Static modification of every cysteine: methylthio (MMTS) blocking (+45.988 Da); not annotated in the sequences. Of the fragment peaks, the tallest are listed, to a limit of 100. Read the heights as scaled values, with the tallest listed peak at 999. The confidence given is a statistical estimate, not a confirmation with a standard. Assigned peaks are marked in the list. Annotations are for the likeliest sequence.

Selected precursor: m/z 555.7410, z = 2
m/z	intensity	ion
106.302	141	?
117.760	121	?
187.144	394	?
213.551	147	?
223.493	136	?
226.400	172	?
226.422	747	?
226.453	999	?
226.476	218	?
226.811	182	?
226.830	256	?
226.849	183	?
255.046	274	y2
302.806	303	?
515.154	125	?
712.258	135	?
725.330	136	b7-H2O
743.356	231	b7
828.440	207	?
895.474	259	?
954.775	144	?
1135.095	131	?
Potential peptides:
  MRPGEATLSC | 60%
  another sequence or form | 40%

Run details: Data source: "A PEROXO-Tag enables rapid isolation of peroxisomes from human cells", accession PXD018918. Sample organism: Homo sapiens. Conditions of this sample: strain: HEK293T; material: whole-cell lysate; extract: none (whole-cell digest); pool: Control-PEROXO and HA-PEROXO cells combined, high pH fractionated. The digest was prepared with trypsin. Acquired on Q Exactive HF-X.